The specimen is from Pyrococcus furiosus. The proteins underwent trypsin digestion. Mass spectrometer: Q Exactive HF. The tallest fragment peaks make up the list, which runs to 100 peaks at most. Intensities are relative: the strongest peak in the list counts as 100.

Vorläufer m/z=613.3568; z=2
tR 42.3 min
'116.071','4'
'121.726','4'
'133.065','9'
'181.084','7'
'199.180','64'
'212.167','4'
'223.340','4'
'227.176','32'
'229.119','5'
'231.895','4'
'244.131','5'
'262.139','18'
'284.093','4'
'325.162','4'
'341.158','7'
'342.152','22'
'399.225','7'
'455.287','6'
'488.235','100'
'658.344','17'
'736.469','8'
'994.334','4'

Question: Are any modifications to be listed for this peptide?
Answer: No modifications to list.

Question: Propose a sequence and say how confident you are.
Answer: ILLDIGIPEDK
Conf.: firm
Close rivals: none in contention

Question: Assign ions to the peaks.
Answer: 199.18 [a(2)], 227.18 [b(2)], 229.12 [internal LD], 244.13 [y(2)-H2O], 262.14 [y(2)], 399.23 [internal LDIG], 455.29 [b(4)], 488.24 [y(4)], 658.34 [y(6)]

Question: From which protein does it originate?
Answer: Glycine--tRNA ligase (glyS, Q8U0G2), residues 280 to 290.

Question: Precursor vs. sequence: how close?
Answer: The m/z calculates to 613.3556, so the error is +2.0 ppm.

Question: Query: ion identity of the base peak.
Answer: m/z 488.235 represents y(4), namely the last 4 residues (PEDK), charge 1+.